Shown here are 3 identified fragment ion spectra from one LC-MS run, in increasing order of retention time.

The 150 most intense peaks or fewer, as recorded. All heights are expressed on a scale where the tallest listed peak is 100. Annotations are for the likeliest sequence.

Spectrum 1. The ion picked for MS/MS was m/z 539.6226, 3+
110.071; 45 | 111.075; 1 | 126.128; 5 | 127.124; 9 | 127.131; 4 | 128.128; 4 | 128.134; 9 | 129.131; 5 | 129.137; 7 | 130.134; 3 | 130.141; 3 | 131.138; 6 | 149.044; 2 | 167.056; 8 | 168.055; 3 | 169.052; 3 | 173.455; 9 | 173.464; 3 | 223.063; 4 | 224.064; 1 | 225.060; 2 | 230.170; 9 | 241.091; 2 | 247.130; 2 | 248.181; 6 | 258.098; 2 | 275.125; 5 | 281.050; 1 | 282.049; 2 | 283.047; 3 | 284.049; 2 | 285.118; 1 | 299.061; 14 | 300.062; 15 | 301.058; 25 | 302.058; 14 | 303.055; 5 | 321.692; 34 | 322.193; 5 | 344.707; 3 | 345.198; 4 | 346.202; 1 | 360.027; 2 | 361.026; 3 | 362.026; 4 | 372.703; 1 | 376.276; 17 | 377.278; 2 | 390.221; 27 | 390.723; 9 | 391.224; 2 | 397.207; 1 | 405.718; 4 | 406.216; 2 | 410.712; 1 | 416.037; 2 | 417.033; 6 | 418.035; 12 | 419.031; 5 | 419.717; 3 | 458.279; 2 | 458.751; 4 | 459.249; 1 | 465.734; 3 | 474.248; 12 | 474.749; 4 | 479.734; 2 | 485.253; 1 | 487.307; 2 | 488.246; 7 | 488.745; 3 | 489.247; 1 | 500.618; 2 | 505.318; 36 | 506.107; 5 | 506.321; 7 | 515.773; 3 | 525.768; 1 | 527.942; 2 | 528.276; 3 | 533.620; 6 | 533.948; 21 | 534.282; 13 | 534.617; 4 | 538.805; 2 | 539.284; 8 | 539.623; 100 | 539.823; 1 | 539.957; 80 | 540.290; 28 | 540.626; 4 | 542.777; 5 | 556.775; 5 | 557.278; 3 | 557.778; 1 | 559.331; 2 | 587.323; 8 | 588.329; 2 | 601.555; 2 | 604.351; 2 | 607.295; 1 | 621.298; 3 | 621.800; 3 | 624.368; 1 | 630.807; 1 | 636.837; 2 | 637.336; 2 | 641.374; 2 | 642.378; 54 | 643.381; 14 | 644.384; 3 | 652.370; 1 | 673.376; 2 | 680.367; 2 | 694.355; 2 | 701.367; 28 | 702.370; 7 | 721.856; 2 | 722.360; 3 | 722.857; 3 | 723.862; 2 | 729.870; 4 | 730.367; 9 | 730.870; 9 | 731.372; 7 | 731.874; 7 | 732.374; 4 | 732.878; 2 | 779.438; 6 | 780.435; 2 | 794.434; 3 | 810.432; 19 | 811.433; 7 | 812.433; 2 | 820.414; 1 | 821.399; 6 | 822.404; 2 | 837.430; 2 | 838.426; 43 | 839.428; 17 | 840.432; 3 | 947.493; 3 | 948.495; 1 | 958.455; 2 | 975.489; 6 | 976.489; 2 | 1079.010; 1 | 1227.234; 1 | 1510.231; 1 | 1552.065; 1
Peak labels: 110.071 [imm. H]; 111.075 [imm. H M+1]; 126.128 [tag reporter]; 127.124 [tag reporter]; 127.131 [tag reporter]; 128.128 [tag reporter]; 128.134 [tag reporter]; 129.131 [tag reporter]; 129.137 [tag reporter]; 130.134 [tag reporter]; 130.141 [tag reporter]; 131.138 [tag reporter]; 230.170 [cleaved tag]; 247.130 [HH-28 internal]; 275.125 [HH internal]; 321.692 [y3^2]; 322.193 [y3^2 M+1]; 345.198 [b1]; 346.202 [b1 M+1]; 376.276 [y1]; 377.278 [y1 M+1]; 390.221 [y4^2]; 390.723 [y4^2 M+1]; 391.224 [y4^2 M+2]; 410.712 [b5-18^2]; 419.717 [b5^2]; 458.279 [b2]; 458.751 [y5^2]; 459.249 [y5^2 M+1]; 479.734 [b6-17^2]; 487.307 [y2-18]; 488.246 [b6^2]; 488.745 [b6^2 M+1]; 489.247 [b6^2 M+2]; 505.318 [y2]; 506.321 [y2 M+1]; 515.773 [y6^2]; 533.620 [prec-18^3]; 533.948 [prec-17^3]; 534.282 [prec-17^3 M+1]; 534.617 [prec-17^3 M+2]; 539.623 [prec^3]; 539.957 [prec^3 M+1]; 540.290 [prec^3 M+2]; 540.626 [prec^3 M+3]; 556.775 [b7^2]; 557.278 [b7^2 M+1]; 557.778 [b7^2 M+2]; 559.331 [a3]; 587.323 [b3]; 588.329 [b3 M+1]; 621.298 [b8^2]; 621.800 [b8^2 M+1]; 624.368 [y3-18]; 636.837 [y8^2]; 637.336 [y8^2 M+1]; 642.378 [y3]; 643.381 [y3 M+1]; 644.384 [y3 M+2]; 673.376 [a4]; 701.367 [b4]; 702.370 [b4 M+1]; 779.438 [y4]; 780.435 [y4 M+1]; 810.432 [a5]; 811.433 [a5 M+1]; 812.433 [a5 M+2]; 820.414 [b5-18]; 821.399 [b5-17]; 822.404 [b5-17 M+1]; 838.426 [b5]; 839.428 [b5 M+1]; 840.432 [b5 M+2]; 947.493 [a6]; 948.495 [a6 M+1]; 958.455 [b6-17]; 975.489 [b6]; 976.489 [b6 M+1]
Best match: [TMT6plex]-DLENHHHEK[TMT6plex]
Estimated confidence: confident, 99%
Could also be: none found
PTMs: a TMT 6/10/11-plex tag on the N-terminus and a TMT 6/10/11-plex tag on K9
Elemental formula: C64[13C]8H111N19[15N]2O21
Monoisotopic mass: 1615.8472 Da
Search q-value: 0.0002
From protein: Dynein regulatory complex subunit 3 (DRC3, Q9H069)
Location: 407-415

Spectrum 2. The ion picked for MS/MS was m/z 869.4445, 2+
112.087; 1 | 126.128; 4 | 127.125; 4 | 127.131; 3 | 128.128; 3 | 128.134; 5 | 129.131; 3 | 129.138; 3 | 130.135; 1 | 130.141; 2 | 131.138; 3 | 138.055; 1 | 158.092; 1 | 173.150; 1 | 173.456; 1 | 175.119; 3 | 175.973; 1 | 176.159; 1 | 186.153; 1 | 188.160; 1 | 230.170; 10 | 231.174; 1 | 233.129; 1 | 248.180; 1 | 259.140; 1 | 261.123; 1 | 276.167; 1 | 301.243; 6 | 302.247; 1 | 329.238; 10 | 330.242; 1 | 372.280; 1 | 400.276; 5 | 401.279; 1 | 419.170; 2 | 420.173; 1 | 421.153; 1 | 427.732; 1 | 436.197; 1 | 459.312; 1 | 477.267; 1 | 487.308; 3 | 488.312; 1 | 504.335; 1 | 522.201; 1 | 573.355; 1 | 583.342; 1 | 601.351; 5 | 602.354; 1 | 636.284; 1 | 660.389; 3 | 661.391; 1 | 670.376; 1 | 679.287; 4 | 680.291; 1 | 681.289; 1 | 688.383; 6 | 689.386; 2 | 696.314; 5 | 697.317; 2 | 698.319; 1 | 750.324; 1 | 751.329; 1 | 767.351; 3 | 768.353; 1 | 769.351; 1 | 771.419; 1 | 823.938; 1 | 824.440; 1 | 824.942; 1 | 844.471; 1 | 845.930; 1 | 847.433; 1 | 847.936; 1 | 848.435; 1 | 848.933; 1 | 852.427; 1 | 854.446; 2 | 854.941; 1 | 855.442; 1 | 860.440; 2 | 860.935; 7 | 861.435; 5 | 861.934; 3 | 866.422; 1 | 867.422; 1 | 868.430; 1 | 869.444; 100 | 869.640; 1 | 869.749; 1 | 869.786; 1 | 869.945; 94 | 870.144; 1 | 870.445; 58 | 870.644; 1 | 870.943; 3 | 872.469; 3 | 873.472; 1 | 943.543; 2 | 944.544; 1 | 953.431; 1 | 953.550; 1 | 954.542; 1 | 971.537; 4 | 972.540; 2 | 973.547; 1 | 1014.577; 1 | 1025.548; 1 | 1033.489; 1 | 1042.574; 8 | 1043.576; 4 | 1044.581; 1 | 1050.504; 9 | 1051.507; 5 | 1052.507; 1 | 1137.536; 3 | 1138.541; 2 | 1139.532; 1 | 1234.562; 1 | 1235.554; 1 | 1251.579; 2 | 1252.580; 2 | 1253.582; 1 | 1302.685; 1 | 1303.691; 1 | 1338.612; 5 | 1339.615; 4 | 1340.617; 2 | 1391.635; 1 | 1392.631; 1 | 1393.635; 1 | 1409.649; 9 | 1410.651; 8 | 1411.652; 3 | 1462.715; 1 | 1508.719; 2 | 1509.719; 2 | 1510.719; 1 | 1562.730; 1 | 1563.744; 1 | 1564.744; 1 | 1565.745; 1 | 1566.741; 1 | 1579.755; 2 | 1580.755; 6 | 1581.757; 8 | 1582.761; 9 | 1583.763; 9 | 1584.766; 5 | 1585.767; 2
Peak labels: 112.087 [imm. R-17]; 126.128 [tag reporter]; 127.125 [tag reporter]; 127.131 [tag reporter]; 128.128 [tag reporter]; 128.134 [tag reporter]; 129.131 [tag reporter]; 129.138 [tag reporter]; 130.135 [tag reporter]; 130.141 [tag reporter]; 131.138 [tag reporter]; 158.092 [y1-17]; 175.119 [y1]; 230.170 [cleaved tag]; 231.174 [cleaved tag M+1]; 233.129 [PY-28 internal]; 259.140 [y2-17]; 261.123 [PY internal]; 276.167 [y2]; 301.243 [a1]; 302.247 [a1 M+1]; 329.238 [b1]; 330.242 [b1 M+1]; 372.280 [a2]; 400.276 [b2]; 401.279 [b2 M+1]; 419.170 [y3-17]; 420.173 [y3-17 M+1]; 421.153 [PYC[Carbamidomethyl] internal]; 436.197 [y3]; 459.312 [a3]; 487.308 [b3]; 488.312 [b3 M+1]; 522.201 [PYC[Carbamidomethyl]T internal]; 573.355 [a4]; 583.342 [b4-18]; 601.351 [b4]; 602.354 [b4 M+1]; 660.389 [a5]; 661.391 [a5 M+1]; 670.376 [b5-18]; 679.287 [y5-17]; 680.291 [y5-17 M+1]; 681.289 [y5-17 M+2]; 688.383 [b5]; 689.386 [b5 M+1]; 696.314 [y5]; 697.317 [y5 M+1]; 698.319 [y5 M+2]; 750.324 [y6-17]; 751.329 [y6-17 M+1]; 767.351 [y6]; 768.353 [y6 M+1]; 769.351 [y6 M+2]; 844.471 [a7]; 860.440 [prec-18^2]; 860.935 [prec-17^2]; 861.435 [prec-17^2 M+1]; 861.934 [prec-17^2 M+2]; 866.422 [y7]; 867.422 [y7 M+1]; 868.430 [y7 M+2]; 869.444 [prec^2]; 872.469 [b7]; 873.472 [b7 M+1]; 943.543 [a8]; 944.544 [a8 M+1]; 971.537 [b8]; 972.540 [b8 M+1]; 973.547 [b8 M+2]; 1014.577 [a9]; 1025.548 [b9-17]; 1042.574 [b9]; 1043.576 [b9 M+1]; 1044.581 [b9 M+2]; 1050.504 [y9]; 1051.507 [y9 M+1]; 1052.507 [y9 M+2]; 1137.536 [y10]; 1138.541 [y10 M+1]; 1234.562 [y11-17]; 1251.579 [y11]; 1252.580 [y11 M+1]; 1253.582 [y11 M+2]; 1302.685 [b11]; 1303.691 [b11 M+1]; 1338.612 [y12]; 1339.615 [y12 M+1]; 1340.617 [y12 M+2]; 1391.635 [y13-18]; 1392.631 [y13-17]; 1393.635 [y13-17 M+1]; 1409.649 [y13]; 1410.651 [y13 M+1]; 1411.652 [y13 M+2]; 1462.715 [b12]
Best match: [TMT6plex]-VASNSPSVAPYC[Carbamidomethyl]TR
Estimated confidence: confident, 99%
Could also be: none found
PTMs: a TMT 6/10/11-plex tag on the N-terminus and carbamidomethylation on C12
Elemental formula: C71[13C]4H121N20[15N]O24S
Monoisotopic mass: 1736.8719 Da
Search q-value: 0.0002
From protein: Tektin-3 (TEKT3, Q9BXF9)
Location: 58-71

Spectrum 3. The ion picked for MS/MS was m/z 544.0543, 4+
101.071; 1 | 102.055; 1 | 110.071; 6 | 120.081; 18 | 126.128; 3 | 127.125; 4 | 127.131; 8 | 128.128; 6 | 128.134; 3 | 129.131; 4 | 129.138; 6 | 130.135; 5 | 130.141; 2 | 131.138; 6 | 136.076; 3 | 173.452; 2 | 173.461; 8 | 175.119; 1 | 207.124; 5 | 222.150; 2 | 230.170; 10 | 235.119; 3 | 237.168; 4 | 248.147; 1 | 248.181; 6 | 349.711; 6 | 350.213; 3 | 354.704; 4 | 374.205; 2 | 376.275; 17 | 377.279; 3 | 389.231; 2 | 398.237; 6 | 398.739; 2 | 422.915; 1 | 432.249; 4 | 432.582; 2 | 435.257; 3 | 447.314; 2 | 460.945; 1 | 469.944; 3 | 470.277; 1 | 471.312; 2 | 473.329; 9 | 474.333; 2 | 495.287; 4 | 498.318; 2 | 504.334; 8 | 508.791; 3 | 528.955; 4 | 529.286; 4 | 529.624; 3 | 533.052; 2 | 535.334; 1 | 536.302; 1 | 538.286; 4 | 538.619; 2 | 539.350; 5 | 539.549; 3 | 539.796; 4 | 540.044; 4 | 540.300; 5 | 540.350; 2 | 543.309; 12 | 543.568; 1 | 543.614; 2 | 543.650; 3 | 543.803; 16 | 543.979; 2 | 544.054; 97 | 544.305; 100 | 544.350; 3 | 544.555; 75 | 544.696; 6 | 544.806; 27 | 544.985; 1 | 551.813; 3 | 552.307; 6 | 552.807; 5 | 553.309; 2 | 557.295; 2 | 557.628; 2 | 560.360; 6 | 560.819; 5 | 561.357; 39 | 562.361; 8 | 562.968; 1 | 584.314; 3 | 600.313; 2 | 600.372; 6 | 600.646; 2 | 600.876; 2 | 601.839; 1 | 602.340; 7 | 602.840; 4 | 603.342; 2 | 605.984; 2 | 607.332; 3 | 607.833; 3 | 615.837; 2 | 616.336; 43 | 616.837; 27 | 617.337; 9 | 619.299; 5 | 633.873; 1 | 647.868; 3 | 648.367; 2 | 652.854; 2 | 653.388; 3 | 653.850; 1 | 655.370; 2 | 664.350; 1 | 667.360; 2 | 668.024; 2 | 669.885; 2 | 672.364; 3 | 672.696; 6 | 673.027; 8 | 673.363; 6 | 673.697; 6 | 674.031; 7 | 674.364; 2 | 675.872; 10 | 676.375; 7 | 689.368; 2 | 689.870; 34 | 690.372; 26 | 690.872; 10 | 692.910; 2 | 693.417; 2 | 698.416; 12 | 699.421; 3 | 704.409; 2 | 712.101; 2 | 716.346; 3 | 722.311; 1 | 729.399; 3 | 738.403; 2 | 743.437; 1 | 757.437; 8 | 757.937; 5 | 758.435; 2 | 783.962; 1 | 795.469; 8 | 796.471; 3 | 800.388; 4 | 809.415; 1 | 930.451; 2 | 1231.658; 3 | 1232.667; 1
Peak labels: 101.071 [imm. Q]; 102.055 [imm. E]; 110.071 [imm. H]; 120.081 [imm. F]; 126.128 [tag reporter]; 127.125 [tag reporter]; 127.131 [tag reporter]; 128.128 [tag reporter]; 128.134 [tag reporter]; 129.131 [tag reporter]; 129.138 [tag reporter]; 130.135 [tag reporter]; 130.141 [tag reporter]; 131.138 [tag reporter]; 207.124 [PH-28 internal]; 222.150 [b2^2]; 230.170 [cleaved tag]; 235.119 [PH internal]; 349.711 [y4^2]; 350.213 [y4^2 M+1]; 376.275 [y1]; 377.279 [y1 M+1]; 398.237 [y5^2]; 398.739 [y5^2 M+1]; 435.257 [b6^2]; 504.334 [y2]; 508.791 [b7^2]; 538.286 [b12^3]; 538.619 [b12^3 M+1]; 539.350 [b3-17]; 539.549 [prec-18^4]; 539.796 [prec-17^4]; 540.044 [prec-17^4 M+1]; 540.300 [prec-17^4 M+2]; 544.054 [prec^4]; 544.305 [prec^4 M+1]; 544.555 [prec^4 M+2]; 544.806 [prec^4 M+3]; 552.307 [b8^2]; 552.807 [b8^2 M+1]; 553.309 [b8^2 M+2]; 557.295 [b13^3]; 557.628 [b13^3 M+1]; 561.357 [y3]; 562.361 [y3 M+1]; 607.332 [b9-18^2]; 607.833 [b9-18^2 M+1]; 616.336 [b9^2]; 616.837 [b9^2 M+1]; 617.337 [b9^2 M+2]; 652.854 [y9^2]; 689.870 [b10^2]; 690.372 [b10^2 M+1]; 690.872 [b10^2 M+2]; 698.416 [y4]; 699.421 [y4 M+1]; 729.399 [b11-18^2]; 738.403 [b11^2]; 795.469 [y5]; 796.471 [y5 M+1]; 809.415 [y12^2]; 1231.658 [b9]; 1232.667 [b9 M+1]
Best match: [TMT6plex]-GRLPSEFSQFPHGQK[TMT6plex]
Estimated confidence: confident, 99%
Could also be: none found
PTMs: a TMT 6/10/11-plex tag on the N-terminus and a TMT 6/10/11-plex tag on K15
Elemental formula: C93[13C]8H155N25[15N]2O26
Monoisotopic mass: 2172.1846 Da
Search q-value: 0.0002
From protein: Semenogelin-1 (SEMG1, P04279)
Location: 30-44

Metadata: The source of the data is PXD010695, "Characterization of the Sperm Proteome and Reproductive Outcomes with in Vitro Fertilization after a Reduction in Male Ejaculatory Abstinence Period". The sample originates from Homo sapiens. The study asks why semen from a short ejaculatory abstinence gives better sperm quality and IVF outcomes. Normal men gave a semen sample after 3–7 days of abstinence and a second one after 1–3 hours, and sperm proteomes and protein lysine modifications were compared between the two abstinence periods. Recorded for this sample: material: sperm from semen; clinical group: normal. Digestion enzyme: trypsin. MS/MS on Orbitrap Fusion, fragmentation by HCD.